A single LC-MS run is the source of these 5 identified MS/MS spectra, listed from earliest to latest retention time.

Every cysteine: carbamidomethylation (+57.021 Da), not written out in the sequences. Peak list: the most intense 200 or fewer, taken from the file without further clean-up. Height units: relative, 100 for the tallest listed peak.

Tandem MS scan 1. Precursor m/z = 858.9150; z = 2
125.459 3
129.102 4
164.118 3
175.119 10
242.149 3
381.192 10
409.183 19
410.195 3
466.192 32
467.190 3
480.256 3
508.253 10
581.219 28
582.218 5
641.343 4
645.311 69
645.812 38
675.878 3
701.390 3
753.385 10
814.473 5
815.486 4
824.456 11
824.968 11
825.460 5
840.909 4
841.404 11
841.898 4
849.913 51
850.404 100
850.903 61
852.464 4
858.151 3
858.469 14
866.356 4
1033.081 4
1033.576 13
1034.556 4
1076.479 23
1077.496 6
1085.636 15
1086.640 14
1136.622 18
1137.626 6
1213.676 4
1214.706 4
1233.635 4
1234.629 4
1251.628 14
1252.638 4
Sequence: QLADGRPLGLDDCMR
Confidence in the match: 0.99
Annotation: 175.119: y1, 466.192: y3, 581.219: y4, 866.356: y7, 1076.479: y9, 645.311: y11++, 242.149: b2, 641.343: b6, 1136.622: b11, 1251.628: b12, 410.195: b4-H2O, 1233.635: b12-H2O, 849.913: prec-H2O++, 850.404: prec-NH3++, 582.218: y4 iso1, 645.812: y11++ iso1, 850.903: prec-NH3++ iso1, 1137.626: b11 iso1, 1234.629: b12-H2O iso1, 1252.638: b12 iso1

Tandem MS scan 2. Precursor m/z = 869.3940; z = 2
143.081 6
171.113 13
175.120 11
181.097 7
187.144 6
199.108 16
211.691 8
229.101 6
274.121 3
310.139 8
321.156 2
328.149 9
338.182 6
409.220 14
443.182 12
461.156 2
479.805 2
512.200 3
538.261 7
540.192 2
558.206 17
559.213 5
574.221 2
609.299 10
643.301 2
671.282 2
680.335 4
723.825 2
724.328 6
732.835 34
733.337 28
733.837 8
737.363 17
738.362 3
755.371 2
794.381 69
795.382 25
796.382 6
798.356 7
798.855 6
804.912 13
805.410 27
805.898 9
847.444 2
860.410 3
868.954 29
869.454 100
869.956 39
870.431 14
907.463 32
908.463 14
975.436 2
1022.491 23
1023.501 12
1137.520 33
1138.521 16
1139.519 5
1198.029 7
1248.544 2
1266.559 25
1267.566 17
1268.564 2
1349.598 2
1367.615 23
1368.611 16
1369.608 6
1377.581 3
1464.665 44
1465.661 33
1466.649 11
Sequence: AAMPTEDDLGGAAEAYR
Confidence in the match: 0.99
Annotation: 175.120: y1, 338.182: y2, 409.220: y3, 538.261: y4, 609.299: y5, 680.335: y6, 737.363: y7, 794.381: y8, 907.463: y9, 1022.491: y10, 1137.520: y11, 1266.559: y12, 1367.615: y13, 1464.665: y14, 732.835: y14++, 798.356: y15++, 143.081: b2, 274.121: b3, 321.156: y2-NH3, 1248.544: y12-H2O, 1349.598: y13-H2O, 723.825: y14-H2O++, 724.328: y14-NH3++, 171.113: int. LG, 181.097: int. PT-H2O, 199.108: int. PT, 229.101: int. MP, 310.139: int. PTE-H2O, 328.149: int. PTE, 558.206: int. PTEDD, 559.213: int. PTEDD iso1, 733.337: y14++ iso1, 733.837: y14++ iso2, 738.362: y7 iso1, 795.382: y8 iso1, 796.382: y8 iso2, 798.855: y15++ iso1, 908.463: y9 iso1, 1023.501: y10 iso1, 1138.521: y11 iso1, 1139.519: y11 iso2, 1267.566: y12 iso1, 1268.564: y12 iso2, 1368.611: y13 iso1, 1369.608: y13 iso2, 1465.661: y14 iso1

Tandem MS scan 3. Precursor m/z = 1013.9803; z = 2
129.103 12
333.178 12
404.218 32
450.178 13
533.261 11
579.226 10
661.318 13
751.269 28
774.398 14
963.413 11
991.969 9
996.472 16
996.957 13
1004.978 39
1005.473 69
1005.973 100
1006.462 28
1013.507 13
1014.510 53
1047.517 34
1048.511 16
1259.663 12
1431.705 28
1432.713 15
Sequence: QSNHEGDLVSWIQEAGEK
Confidence in the match: 0.90
Annotation: 333.178: y3, 404.218: y4, 533.261: y5, 661.318: y6, 774.398: y7, 1047.517: y9, 1259.663: y11, 1431.705: y13, 129.103: y1-H2O, 450.178: b4-NH3, 579.226: b5-NH3, 751.269: b7-NH3, 963.413: b9-NH3, 1004.978: prec-H2O++, 1005.473: prec-NH3++, 1005.973: prec-NH3++ iso1, 1048.511: y9 iso1, 1432.713: y13 iso1

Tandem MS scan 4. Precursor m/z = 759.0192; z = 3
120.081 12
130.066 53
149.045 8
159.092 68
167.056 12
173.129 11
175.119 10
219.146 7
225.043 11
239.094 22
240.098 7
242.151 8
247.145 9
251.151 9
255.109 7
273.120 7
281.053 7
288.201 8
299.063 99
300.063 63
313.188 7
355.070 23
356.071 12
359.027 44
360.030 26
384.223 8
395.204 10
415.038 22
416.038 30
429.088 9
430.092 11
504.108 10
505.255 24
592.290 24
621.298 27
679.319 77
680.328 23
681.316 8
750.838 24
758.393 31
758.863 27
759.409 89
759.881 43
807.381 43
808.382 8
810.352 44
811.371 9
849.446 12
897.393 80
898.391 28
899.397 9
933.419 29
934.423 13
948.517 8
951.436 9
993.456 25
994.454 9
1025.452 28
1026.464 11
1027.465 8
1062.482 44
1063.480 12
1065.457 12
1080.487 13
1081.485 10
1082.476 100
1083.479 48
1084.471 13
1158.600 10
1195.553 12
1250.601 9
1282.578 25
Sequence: IHGSPEWWSIGQSMSSGCIR
Confidence in the match: 0.99
Annotation: 175.119: y1, 288.201: y2, 505.255: y4, 592.290: y5, 679.319: y6, 810.352: y7, 897.393: y8, 1025.452: y9, 1082.476: y10, 1195.553: y11, 1282.578: y12, 251.151: b2, 395.204: b4, 621.298: b6, 807.381: b7, 993.456: b8, 1080.487: b9, 1250.601: b11, 1065.457: y10-NH3, 1062.482: b9-H2O, 681.316: b12-NH3++, 255.109: int. GQS-H2O, 273.120: int. GQS, 159.092: immonium W, 808.382: b7 iso1, 898.391: y8 iso1, 899.397: y8 iso2, 994.454: b8 iso1, 1026.464: y9 iso1, 1027.465: y9 iso2, 1063.480: b9-H2O iso1, 1081.485: b9 iso1, 1083.479: y10 iso1

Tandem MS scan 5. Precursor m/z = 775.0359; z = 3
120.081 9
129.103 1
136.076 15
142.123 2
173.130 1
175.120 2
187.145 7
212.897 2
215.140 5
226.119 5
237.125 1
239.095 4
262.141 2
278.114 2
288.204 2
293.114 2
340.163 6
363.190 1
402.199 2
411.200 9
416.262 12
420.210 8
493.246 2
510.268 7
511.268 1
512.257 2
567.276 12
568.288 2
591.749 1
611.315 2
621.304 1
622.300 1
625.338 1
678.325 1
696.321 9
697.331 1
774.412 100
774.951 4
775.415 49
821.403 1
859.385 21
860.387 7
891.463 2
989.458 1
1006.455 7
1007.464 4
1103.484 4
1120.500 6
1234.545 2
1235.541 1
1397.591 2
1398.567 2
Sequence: LTPQNAVTTYNNFYEFGTDK
Confidence in the match: 0.99
Annotation: 262.141: y2, 363.190: y3, 420.210: y4, 567.276: y5, 696.321: y6, 859.385: y7, 1006.455: y8, 1120.500: y9, 1234.545: y10, 1397.591: y11, 215.140: b2, 625.338: b6, 129.103: y1-H2O, 402.199: y4-H2O, 1103.484: y9-NH3, 187.145: a2, 226.119: int. PQ, 278.114: int. YN, 293.114: int. YE, 340.163: int. PQN, 411.200: int. PQNA, 510.268: int. PQNAV, 611.315: int. PQNAVT, 120.081: immonium F, 136.076: immonium Y, 511.268: int. PQNAV iso1, 697.331: y6 iso1, 860.387: y7 iso1, 1007.464: y8 iso1, 1235.541: y10 iso1

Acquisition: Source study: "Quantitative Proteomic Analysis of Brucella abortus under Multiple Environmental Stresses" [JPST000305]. The sample under study is from Brucella abortus. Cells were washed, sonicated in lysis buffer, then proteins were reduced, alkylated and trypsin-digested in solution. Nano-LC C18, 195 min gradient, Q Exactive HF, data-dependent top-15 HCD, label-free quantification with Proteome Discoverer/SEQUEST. Sample conditions: strain: 104-M; material: cells. Digested with trypsin.